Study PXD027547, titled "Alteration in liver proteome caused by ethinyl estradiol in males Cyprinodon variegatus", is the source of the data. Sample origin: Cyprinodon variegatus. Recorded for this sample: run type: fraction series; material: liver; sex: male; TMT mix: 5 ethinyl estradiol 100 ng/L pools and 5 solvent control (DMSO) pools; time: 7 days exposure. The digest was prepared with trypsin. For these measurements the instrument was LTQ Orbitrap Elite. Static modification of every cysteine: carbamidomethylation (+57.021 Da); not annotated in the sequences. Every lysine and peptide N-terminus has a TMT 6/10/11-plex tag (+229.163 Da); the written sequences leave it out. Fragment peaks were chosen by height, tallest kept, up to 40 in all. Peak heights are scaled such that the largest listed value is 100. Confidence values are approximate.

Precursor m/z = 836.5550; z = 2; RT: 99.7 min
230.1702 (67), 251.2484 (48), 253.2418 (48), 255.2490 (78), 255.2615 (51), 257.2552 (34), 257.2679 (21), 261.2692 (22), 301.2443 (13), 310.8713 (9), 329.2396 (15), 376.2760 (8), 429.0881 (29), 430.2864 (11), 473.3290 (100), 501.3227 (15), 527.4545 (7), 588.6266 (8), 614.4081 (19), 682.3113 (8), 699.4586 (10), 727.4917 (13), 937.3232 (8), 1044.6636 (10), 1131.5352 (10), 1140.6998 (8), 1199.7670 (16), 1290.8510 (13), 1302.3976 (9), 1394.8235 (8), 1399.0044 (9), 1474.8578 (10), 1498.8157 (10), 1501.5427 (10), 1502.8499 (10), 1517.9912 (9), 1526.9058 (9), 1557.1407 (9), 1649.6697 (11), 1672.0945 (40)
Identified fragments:
y1 +K: 376.2760
y2 +P: 473.3290
b1 +V: 329.2396
b2 +T: 430.2864
b3 +A: 501.3227
b4 +L: 614.4081
b5 +I: 727.4917
b7 +KD: 1199.7670
a1: 301.2443
precursor: 1672.0945
int. LIKD: 699.4586
whole tag: 230.1702
Proposed peptides:
1. VTALIKDPK | near certain, 99%
Modified residues: only the fixed ones
Chemical formula: C69[13C]12H141N14[15N]3O19
Monoisotopic mass: 1671.0903 Da
Mass error: +3.1 ppm
Share of listed intensity explained: 39%
Bond coverage: 7 of 8
Taxon: Cyprinodon variegatus
Residues the ladder does not order: K6-D7